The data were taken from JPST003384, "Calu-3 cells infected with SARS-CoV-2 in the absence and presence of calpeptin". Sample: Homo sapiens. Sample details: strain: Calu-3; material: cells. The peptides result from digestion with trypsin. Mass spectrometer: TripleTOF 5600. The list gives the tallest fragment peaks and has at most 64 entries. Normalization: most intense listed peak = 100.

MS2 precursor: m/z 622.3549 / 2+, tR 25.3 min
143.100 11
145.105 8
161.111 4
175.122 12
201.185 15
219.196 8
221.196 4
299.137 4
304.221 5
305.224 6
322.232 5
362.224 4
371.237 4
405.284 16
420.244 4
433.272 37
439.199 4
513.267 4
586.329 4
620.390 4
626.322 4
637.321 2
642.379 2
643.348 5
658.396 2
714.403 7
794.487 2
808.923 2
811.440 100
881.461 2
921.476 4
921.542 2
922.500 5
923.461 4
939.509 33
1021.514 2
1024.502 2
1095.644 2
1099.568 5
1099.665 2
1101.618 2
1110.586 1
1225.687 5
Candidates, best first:
* (+304.21)-QPAGPGSGIR - 95%
PTMs: an iTRAQ 8-plex tag on the N-terminus
Chemical formula: C46[13C]7H90N17[15N]O16
Calculated monoisotopic mass: 1242.6987 Da
Error: -2.8 ppm
Explained intensity: 53%
Cleavages seen: 5 of 9
Precursor neutral mass: 1242.695 Da
Residues the ladder does not order: P5-I9
Peak labels:
175.122 y1
586.329 y6
643.348 y7
714.403 y8
811.440 y9
433.272 b1
626.322 y7-17
881.461 b7-18
405.284 a1
299.137 internal GPGS